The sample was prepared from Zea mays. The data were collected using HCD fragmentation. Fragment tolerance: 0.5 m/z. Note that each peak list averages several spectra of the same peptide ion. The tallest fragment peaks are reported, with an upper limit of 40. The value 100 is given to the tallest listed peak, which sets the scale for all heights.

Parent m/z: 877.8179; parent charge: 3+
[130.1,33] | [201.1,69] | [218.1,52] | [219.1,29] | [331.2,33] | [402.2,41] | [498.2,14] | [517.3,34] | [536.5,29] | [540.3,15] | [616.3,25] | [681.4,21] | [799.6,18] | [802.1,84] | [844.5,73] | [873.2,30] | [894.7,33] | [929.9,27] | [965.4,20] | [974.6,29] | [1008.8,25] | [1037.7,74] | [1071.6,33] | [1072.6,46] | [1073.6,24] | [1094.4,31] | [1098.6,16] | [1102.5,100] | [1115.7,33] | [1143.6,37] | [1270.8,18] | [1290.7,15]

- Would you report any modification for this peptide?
  No.

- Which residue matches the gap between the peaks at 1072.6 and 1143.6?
  Gap of 71.0 observed, consistent with residue mass 71.0 for alanine (A).

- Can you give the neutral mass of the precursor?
  2630.432 Da, from (m/z − 1.00728) × 3.

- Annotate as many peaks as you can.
  m/z 218.1: y(2) +AK
m/z 331.2: y(3) +L
m/z 402.2: y(4) +A
m/z 517.3: y(5) +D
m/z 616.3: y(6) +V
m/z 844.5: y(8) +VE
m/z 1071.6: y(10) +KV
m/z 536.5: y(10)^2+
m/z 1270.8: y(12) +AQ
m/z 929.9: y(17)^2+
m/z 1037.7: y(19)^2+ +KS
m/z 1094.4: y(20)^2+ +I
m/z 802.1: y(22)^3+ +SE
m/z 1072.6: b(9)
m/z 1143.6: b(10) +A
m/z 1290.7: b(11) +F
m/z 681.4: b(12)^2+ +A
m/z 894.7: b(16)^2+
m/z 1008.8: b(18)^2+ +VE
m/z 1115.7: b(20)^2+ +VD
m/z 540.3: b(5)-H2O
m/z 201.1: a(2)
m/z 1073.6: b(9) isotope

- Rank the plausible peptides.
  LDSEIKSWLAFAAQKVVEVDALAK (prob. 0.99)

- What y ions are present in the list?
  y2, y3, y4, y5, y6, y8, y10, y12, y17, y19, y20 and y22.

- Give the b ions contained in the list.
  b9, b10, b11, b12, b16, b18 and b20.

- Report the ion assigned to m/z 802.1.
  m/z 802.1 is y(22)^3+: the last 22 residues (SEIKSWLAFAAQKVVEVDALAK), charge 3+.